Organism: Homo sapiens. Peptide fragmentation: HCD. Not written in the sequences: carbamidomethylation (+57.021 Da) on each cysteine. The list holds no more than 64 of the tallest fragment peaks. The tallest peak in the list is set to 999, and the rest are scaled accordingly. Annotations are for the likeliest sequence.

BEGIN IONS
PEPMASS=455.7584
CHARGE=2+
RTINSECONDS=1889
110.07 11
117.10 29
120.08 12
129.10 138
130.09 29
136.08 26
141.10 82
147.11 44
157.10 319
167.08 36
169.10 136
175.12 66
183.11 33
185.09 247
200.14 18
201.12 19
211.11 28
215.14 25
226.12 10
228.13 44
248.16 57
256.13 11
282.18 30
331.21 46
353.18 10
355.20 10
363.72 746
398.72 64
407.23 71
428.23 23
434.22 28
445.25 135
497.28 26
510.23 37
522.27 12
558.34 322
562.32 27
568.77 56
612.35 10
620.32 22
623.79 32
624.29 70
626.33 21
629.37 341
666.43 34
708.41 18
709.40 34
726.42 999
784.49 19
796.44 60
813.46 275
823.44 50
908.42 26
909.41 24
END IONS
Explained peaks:
  141.10 PA-CO internal
  157.10 a2
  167.08 b2-H2O
  169.10 PA internal
  175.12 y1
  185.09 b2
  200.14 LN-CO internal
  228.13 LN internal
  256.13 SPA internal
  282.18 PAL internal
  331.21 y3
  353.18 b4
  355.20 y7-NH3++
  363.72 y7++
  398.72 y8-NH3++
  407.23 y8++
  428.23 y4-NH3
  445.25 y4
  558.34 y5
  612.35 y6-NH3
  629.37 y6
  709.40 y7-NH3
  726.42 y7
  796.44 y8-NH3
  813.46 y8
Likeliest peptide: PSPALNGVR
Est. probability: 99%
Modified residues: none
Monoisotopic mass: 909.5032 Da
Precursor error: -1.1 ppm
Source protein: Suppressor of cytokine signaling 6 (SOCS6, O14544)
Position in protein: 164-172
Neutral mass: 909.502 Da